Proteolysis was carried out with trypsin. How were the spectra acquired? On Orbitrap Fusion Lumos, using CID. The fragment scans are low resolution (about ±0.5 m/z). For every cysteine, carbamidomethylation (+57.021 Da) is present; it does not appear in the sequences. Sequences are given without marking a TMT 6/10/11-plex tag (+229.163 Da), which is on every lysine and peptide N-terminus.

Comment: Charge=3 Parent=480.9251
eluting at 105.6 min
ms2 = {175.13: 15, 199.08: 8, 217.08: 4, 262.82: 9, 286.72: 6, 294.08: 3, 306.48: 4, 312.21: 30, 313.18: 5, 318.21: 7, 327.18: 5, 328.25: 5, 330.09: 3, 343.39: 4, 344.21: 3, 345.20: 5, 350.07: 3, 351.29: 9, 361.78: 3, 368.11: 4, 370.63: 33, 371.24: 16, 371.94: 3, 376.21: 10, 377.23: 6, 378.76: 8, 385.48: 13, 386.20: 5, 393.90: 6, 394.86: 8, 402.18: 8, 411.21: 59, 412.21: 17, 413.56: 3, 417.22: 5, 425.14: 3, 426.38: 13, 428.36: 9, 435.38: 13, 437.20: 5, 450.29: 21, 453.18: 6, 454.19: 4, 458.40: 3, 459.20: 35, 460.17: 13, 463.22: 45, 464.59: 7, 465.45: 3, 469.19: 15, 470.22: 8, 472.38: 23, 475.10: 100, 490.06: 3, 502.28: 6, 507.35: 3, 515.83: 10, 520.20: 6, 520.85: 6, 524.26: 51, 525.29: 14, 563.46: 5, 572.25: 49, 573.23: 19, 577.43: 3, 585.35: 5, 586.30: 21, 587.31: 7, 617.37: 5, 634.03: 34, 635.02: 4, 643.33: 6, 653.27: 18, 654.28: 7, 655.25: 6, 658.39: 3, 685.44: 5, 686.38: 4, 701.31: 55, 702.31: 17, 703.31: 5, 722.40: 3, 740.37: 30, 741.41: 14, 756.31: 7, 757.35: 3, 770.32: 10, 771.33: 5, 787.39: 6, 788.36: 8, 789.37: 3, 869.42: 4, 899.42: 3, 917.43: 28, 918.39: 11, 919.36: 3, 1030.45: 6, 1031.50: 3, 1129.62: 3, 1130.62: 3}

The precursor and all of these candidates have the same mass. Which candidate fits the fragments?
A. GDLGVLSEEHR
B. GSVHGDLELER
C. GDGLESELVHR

The answer is C, GDGLESELVHR. b and y ions that find a matching peak: 13 for A, 6 for B and 23 for C.

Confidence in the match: 0.99
Fragment annotation: 175.13 y1, 262.82 y4++, 312.21 y2, 327.18 y5++, 351.29 b5++, 370.63 y6++, 385.48 y10+++ or b6-H2O++, 402.18 b2, 411.21 y3, 412.21 y3 iso1, 426.38 y7-H2O++, 435.38 y7++, 450.29 b7-H2O++, 459.20 b3 or b7++, 475.10 parent-H2O+++, 515.83 b8++, 520.20 y9++, 524.26 y4, 525.29 y4 iso1, 572.25 b4, 573.23 b4 iso1, 634.03 b10++, 653.27 y5, 654.28 y5 iso1, 701.31 b5, 702.31 b5 iso1, 740.37 y6, 741.41 y6 iso1, 770.32 b6-H2O, 771.33 b6-H2O iso1, 788.36 b6, 789.37 b6 iso1, 869.42 y7, 899.42 b7-H2O, 917.43 b7, 918.39 b7 iso1, 1030.45 b8, 1031.50 b8 iso1, 1129.62 b9